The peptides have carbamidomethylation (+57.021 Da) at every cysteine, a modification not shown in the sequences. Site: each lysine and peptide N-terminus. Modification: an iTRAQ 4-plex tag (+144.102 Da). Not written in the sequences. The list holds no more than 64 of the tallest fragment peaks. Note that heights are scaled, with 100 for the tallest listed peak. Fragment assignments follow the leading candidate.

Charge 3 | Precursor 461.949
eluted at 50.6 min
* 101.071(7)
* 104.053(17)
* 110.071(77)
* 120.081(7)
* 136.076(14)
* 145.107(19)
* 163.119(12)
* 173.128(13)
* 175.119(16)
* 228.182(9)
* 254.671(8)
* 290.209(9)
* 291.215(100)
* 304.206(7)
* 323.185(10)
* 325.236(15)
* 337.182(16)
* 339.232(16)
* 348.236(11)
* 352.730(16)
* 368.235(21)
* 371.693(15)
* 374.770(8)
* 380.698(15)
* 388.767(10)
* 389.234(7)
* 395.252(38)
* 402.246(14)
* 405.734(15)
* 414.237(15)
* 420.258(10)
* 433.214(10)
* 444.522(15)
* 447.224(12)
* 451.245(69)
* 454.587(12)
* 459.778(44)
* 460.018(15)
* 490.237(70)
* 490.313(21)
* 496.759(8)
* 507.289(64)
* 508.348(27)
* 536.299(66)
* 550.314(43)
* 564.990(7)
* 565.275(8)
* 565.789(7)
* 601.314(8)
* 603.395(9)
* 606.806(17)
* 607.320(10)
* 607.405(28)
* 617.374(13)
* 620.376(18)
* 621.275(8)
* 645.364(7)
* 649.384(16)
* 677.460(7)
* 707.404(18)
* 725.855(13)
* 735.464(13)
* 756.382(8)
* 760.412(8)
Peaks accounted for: y1 291.215, y2 451.245, y3 550.314, y4 649.384, b2 395.252, b3 2+ 254.671, b4 607.405, b4 2+ 304.206, b5 735.464, b5 2+ 368.235, y5-NH3 760.412, immonium Q 101.071, immonium H 110.071, whole tag 145.107
Proposed sequence: LHIVQVVCK
Estimated confidence: 99%
Other possibilities: -
Mods: only the fixed ones
Monoisotopic mass: 1382.8312 Da
Bond coverage: 7 of 8
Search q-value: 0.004
Source protein: Chloride intracellular channel protein 1 (CLIC1, O00299)
Location: 184-192
Protein's organism: Homo sapiens
Neutral mass: 1382.825 Da
Residues whose order the peaks leave open: L1-H2

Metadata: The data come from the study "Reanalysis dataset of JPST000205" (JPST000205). The analysed material came from Homo sapiens. Digestion enzyme: trypsin. These spectra were measured on LTQ Orbitrap Velos.